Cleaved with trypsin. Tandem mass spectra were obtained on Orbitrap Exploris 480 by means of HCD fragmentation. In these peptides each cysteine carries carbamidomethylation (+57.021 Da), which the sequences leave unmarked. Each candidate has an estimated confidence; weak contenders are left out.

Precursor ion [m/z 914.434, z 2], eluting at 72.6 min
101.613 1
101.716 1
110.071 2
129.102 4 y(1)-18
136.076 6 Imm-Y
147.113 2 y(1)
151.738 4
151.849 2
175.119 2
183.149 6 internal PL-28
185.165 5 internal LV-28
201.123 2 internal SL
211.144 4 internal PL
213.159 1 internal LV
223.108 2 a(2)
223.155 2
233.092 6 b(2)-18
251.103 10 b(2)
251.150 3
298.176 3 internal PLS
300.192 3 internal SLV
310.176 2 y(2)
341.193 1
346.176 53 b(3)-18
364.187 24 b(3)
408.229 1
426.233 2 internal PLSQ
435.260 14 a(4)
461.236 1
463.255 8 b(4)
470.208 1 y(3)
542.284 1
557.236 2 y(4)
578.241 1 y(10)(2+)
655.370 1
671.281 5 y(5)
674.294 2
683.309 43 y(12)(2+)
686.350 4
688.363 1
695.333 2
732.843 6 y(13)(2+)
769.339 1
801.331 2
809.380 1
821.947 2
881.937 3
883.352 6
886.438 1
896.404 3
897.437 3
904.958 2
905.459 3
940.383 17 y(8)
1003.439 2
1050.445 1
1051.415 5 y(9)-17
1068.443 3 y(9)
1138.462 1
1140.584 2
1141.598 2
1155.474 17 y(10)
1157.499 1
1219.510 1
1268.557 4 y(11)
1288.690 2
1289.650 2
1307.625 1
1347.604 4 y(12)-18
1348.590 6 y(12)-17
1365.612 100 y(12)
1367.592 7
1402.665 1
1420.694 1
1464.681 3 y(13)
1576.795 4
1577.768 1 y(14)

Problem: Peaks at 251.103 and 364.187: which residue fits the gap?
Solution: A residue mass of 113.084, that of leucine or isoleucine (L/I), matches the observed gap of 113.084.

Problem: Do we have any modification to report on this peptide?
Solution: No, none to report.

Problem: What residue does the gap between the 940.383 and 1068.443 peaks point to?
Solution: They sit 128.060 apart, and that matches glutamine (Q) (residue mass 128.059).

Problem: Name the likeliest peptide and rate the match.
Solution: YSLVPLSQGPDNSCYK - 0.99